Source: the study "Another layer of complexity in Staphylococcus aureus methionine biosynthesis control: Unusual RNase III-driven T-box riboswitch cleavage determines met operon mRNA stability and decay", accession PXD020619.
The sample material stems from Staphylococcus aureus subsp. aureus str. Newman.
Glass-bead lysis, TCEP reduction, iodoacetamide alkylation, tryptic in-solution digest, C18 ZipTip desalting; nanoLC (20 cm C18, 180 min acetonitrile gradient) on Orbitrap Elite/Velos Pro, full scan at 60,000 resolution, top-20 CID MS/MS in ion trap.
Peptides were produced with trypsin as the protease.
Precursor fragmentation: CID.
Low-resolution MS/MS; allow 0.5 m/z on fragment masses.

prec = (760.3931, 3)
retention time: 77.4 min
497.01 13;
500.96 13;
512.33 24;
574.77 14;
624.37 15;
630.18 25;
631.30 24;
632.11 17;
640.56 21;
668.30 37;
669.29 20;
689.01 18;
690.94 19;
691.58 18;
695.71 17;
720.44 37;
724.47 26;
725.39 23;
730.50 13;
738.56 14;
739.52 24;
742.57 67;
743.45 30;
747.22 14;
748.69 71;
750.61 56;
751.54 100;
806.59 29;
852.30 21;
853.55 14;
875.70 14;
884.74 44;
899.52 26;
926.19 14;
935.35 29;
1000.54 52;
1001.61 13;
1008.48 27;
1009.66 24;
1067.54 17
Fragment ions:
512.33 y4
668.30 y6
739.52 y7
899.52 y8
1000.54 y9
500.96 y9 2+
497.01 b10 2+
640.56 b13 2+
690.94 b14 2+
806.59 b16 2+
884.74 b18 2+
935.35 b19 2+
875.70 b18-H2O 2+
926.19 b19-H2O 2+
669.29 y6 isotope
1001.61 y9 isotope
Proposed peptide: VPEKLDPAAASSITC(cam)AGVTTYK [probable]
Formula: C99H163N25O34S
Calculated mass: 2278.1515 Da
Mass error: +2.6 ppm
Matched intensity: 36%
Bond coverage: 7 of 21
Source protein: Alcohol dehydrogenase (adh, Q99W07)
Stretches of unproven order: V1-A10, S11-I13, G17-V18, T20-K22